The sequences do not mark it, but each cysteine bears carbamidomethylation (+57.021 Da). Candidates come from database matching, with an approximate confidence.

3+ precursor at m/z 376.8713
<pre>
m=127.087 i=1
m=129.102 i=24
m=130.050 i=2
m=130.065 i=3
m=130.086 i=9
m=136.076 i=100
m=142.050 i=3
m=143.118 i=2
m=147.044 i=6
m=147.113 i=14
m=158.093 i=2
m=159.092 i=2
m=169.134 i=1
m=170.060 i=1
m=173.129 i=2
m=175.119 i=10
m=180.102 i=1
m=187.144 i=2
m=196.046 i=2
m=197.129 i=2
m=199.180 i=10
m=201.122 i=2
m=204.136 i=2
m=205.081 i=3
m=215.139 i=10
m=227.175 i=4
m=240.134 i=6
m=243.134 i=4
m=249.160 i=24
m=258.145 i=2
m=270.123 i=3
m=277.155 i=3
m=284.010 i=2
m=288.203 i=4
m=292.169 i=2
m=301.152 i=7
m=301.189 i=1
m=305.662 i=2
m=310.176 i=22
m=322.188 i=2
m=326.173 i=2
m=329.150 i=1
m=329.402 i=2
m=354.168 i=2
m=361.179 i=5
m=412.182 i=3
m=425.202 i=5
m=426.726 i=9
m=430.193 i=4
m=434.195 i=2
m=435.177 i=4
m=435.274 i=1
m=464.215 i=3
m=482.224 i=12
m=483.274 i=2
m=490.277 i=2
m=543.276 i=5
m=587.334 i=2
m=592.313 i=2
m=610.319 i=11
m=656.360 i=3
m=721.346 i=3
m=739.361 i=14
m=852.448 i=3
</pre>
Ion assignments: y1 = 147.11 | y2 = 310.18 | y3 = 425.20 | y4 = 482.22 | y5 = 610.32 | y5++ = 305.66 | y6 = 739.36 | y7 = 852.45 | y7++ = 426.73 | b2 = 277.16 | y1-H2O = 129.10 | y1-NH3 = 130.09 | y4-H2O = 464.22 | y5-H2O = 592.31 | y6-H2O = 721.35 | y6-H2O++ = 361.18 | a2 = 249.16 | LL-CO internal = 199.18 | LE-CO internal = 215.14 | LL internal = 227.18 | EK-H2O internal = 240.13 | LE internal = 243.13 | EK internal = 258.15 | KGD internal = 301.15 | EKGD internal = 430.19 | immonium Y = 136.08
Proposed peptide: YLLEKGDYK, 99%
Modifications: none | Calculated mass: 1127.5863 Da | Error: +5.1 ppm | Matched intensity: 76% | Cleavages seen: 7 of 8 | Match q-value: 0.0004 | Protein: Beta-crystallin B2 (CRYBB2, P43320) | Location: 164-172 | Specificity: one end was not made by the enzyme | Residues whose order the peaks leave open: Y1-L2

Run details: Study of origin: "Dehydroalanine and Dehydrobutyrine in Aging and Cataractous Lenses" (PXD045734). Sample species: Homo sapiens. Experimental condition: material: lens fiber cells; extract: urea-insoluble fraction; lens region: inner nucleus. Protein digestion was performed with trypsin. Spectra were recorded on Q Exactive using HCD fragmentation.